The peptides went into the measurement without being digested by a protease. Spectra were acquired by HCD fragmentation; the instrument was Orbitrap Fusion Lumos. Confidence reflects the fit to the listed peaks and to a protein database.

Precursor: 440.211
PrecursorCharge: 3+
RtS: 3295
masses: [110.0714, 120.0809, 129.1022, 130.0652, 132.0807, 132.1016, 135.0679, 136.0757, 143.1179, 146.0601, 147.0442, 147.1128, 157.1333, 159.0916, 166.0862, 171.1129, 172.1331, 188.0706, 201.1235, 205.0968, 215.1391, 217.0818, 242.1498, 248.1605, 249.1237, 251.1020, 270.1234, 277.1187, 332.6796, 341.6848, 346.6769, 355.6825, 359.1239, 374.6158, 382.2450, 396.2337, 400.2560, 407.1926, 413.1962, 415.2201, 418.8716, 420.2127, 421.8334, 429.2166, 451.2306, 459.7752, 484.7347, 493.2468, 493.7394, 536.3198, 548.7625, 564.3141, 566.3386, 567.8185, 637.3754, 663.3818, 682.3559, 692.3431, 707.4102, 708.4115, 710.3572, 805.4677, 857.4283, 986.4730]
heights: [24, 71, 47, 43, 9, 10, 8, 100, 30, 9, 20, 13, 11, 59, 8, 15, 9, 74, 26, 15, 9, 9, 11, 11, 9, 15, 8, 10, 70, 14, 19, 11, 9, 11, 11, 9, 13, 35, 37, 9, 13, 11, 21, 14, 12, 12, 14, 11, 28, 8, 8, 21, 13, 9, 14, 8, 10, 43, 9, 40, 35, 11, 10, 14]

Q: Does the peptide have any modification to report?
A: No, none to report.

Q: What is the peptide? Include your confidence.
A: ESLRSHFEQW [very high]

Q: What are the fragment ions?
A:
120.0809  imm. F
159.0916  imm. W
692.3431  b_6-H2O
710.3572  b_6
493.7394  b_8²⁺
110.0714  imm. H
346.6769  b_6-H2O²⁺
205.0968  y_1
484.7347  b_8-H2O²⁺
986.4730  b_8
429.2166  b_7²⁺
420.2127  b_7-H2O²⁺
355.6825  b_6²⁺
857.4283  b_7
217.0818  b_2
548.7625  b_9-H2O²⁺